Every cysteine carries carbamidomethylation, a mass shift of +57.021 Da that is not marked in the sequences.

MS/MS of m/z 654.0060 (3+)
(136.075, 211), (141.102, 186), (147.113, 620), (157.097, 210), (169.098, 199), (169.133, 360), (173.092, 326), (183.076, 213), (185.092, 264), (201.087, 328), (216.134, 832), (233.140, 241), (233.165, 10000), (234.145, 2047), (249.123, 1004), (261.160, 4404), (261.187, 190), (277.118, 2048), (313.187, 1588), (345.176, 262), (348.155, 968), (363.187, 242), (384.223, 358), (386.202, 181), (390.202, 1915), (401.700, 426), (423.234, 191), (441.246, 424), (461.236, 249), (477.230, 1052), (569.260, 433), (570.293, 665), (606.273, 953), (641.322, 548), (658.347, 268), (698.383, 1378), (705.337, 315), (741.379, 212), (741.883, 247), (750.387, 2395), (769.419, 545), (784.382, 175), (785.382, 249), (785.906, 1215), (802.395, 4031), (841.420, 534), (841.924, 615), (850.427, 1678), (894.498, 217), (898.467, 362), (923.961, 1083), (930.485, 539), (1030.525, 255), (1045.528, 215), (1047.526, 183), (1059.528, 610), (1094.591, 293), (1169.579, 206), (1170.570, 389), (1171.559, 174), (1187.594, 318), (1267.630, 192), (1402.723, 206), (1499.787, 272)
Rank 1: IFEAPSKQEKPVENESK
Certainty: confident
PTMs: none
Theoretical neutral mass: 1958.9949 Da
Mass error: +0.6 ppm
Explained intensity: 90%
Species: Leishmania tarentolae
Measured neutral mass: 1958.996 Da
Stretches of unproven order: none
Identified fragments:
(136.075, 211) [n/a], (141.102, 186) [int. AP-CO], (147.113, 620) [y1], (157.097, 210) [int. PS-CO], (169.098, 199) [int. AP], (169.133, 360) [n/a], (173.092, 326) [y3-H2O(2+)], (183.076, 213) [int. EA-H2O], (185.092, 264) [int. PS], (201.087, 328) [int. EA], (216.134, 832) [y2-H2O], (233.140, 241) [n/a], (233.165, 10000) [a2], (234.145, 2047) [y2], (249.123, 1004) [int. FE-CO], (261.160, 4404) [b2], (261.187, 190) [n/a], (277.118, 2048) [int. FE], (313.187, 1588) [int. PSK], (345.176, 262) [y3-H2O], (348.155, 968) [int. FEA], (363.187, 242) [y3], (384.223, 358) [int. APSK], (386.202, 181) [int. KQE], (390.202, 1915) [b3], (401.700, 426) [y7(2+)], (423.234, 191) [n/a], (441.246, 424) [int. PSKQ], (461.236, 249) [b4], (477.230, 1052) [y4], (569.260, 433) [int. PVENE], (570.293, 665) [n/a], (606.273, 953) [y5], (641.322, 548) [n/a], (658.347, 268) [y11(2+)], (698.383, 1378) [int. PSKQEK], (705.337, 315) [y6], (741.379, 212) [y13-H2O(2+)], (741.883, 247) [y13-H2O(2+) 13C], (750.387, 2395) [y13(2+)], (769.419, 545) [n/a], (784.382, 175) [y7-H2O], (785.382, 249) [n/a], (785.906, 1215) [y14(2+)], (802.395, 4031) [y7], (841.420, 534) [y15-H2O(2+)], (841.924, 615) [y15-H2O(2+) 13C], (850.427, 1678) [y15(2+)], (894.498, 217) [n/a], (898.467, 362) [n/a], (923.961, 1083) [y16(2+)], (930.485, 539) [y8], (1030.525, 255) [b9], (1045.528, 215) [n/a], (1047.526, 183) [n/a], (1059.528, 610) [y9], (1094.591, 293) [n/a], (1169.579, 206) [y10-H2O], (1170.570, 389) [y10-NH3], (1171.559, 174) [n/a], (1187.594, 318) [y10], (1267.630, 192) [n/a], (1402.723, 206) [y12], (1499.787, 272) [n/a]

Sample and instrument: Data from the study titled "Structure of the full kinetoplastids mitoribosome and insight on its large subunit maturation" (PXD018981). Species listed for the study: Leishmania tarentolae and Trypanosoma cruzi cruzi. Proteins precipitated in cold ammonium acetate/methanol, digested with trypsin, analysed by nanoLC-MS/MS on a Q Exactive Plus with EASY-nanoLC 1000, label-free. Digestion protease: trypsin. Fragmentation mode: HCD.